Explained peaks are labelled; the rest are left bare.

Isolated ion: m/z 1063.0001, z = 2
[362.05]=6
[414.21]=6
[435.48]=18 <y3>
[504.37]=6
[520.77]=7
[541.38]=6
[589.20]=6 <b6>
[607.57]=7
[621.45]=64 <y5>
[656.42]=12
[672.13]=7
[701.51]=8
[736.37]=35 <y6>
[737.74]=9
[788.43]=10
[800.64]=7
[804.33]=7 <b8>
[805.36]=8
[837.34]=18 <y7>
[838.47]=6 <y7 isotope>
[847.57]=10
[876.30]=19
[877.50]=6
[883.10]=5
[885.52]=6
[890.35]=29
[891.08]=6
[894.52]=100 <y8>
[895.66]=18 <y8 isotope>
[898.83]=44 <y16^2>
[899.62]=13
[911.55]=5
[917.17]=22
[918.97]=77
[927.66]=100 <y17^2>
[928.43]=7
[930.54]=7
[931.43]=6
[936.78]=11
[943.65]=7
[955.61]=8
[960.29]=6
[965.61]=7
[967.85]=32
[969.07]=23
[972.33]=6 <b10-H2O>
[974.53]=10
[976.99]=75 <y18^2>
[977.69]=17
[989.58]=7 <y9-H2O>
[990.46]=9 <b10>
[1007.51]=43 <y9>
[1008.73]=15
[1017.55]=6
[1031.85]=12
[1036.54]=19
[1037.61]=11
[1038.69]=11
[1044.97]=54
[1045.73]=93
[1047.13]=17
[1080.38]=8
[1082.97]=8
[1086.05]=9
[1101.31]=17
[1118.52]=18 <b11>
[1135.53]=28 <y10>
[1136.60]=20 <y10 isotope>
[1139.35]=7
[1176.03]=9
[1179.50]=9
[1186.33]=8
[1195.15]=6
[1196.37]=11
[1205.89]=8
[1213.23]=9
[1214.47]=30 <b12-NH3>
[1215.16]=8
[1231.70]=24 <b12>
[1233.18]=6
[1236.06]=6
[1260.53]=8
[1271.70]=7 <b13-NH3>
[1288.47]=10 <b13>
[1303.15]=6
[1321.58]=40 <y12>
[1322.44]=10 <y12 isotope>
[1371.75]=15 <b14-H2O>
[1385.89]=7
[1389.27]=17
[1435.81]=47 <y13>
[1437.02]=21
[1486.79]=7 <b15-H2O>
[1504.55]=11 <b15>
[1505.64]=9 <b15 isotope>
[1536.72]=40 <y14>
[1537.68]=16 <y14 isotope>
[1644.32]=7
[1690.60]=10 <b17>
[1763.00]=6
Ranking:
1) GDVGPYTNGEQLGTDGEFLR (0.99)
Modified residues: none
Monoisotopic mass: 2123.9760 Da
Mass error: +4.5 ppm
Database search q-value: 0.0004
Protein's organism: Acetobacterium wieringae
Order not fixed by the main ion series: G1-D2, P5-Y6, G9-E10, G16-E17, F18-R20

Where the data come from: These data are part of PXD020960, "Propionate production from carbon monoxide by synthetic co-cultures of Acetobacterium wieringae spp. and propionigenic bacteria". Organisms in this study: Acetobacterium wieringae and Anaerotignum neopropionicum DSM 3847. Sample details: strain: Acetobacterium wieringae strain JM + Anaerotignum neopropionicum DSM 3847; material: cell pellet; treatment: carbon monoxide with 20 mM acetate; medium: basal medium with 1 mM formate, 0.1 g/L yeast extract, 20 mM acetate, CO/N2/CO2 (50:30:20) headspace; time: day 15; extract: SDS lysate, in-gel trypsin digest; fraction: gel slice 2. Proteins were subjected to digestion with trypsin. For these measurements the instrument was LTQ Orbitrap and fragmentation was done by CID. Fragment tolerance: 0.5 m/z.